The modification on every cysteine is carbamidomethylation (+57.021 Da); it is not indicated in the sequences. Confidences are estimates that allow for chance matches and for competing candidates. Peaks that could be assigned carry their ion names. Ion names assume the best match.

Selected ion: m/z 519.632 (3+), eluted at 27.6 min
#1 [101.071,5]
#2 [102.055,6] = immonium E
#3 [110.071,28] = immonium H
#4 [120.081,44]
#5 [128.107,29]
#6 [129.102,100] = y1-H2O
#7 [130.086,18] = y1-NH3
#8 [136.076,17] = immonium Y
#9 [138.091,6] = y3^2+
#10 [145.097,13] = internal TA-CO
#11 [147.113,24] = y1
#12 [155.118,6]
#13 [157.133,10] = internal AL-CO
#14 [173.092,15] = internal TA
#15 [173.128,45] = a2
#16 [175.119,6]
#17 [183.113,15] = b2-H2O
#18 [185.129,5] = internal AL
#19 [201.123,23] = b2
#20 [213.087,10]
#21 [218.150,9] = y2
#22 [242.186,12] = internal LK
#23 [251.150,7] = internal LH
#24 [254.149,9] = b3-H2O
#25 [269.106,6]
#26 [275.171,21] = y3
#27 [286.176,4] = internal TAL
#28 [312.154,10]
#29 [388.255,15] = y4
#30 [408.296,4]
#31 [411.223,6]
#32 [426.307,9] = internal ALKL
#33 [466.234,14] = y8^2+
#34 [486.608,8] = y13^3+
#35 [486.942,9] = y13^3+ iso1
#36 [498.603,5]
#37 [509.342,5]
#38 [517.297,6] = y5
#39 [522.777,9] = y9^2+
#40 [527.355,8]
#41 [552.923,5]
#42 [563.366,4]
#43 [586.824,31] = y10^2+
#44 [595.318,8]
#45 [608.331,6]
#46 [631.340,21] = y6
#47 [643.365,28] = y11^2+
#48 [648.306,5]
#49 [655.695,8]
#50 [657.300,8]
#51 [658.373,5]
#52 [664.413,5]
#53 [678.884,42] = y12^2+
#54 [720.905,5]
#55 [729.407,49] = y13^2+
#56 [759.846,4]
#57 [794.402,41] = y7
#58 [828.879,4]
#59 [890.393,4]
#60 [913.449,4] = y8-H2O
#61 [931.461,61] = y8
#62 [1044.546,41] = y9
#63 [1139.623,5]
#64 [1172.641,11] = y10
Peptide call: VTALKLHYNELGAK, probability 99%
Modifications: none
Molecular formula: C71H117N19O20
Explained intensity: 78%
Taxon: Homo sapiens
Measured neutral mass: 1555.874 Da
Residues the ladder does not order: none

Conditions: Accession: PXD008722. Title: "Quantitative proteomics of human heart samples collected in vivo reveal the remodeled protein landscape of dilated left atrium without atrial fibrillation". The specimen is from Homo sapiens. The sample: material: right atrium biopsy; clinical group: mitral valve regurgitation; fraction: 5. The peptides come from proteins digested with trypsin. Run on Q Exactive, fragmented with HCD.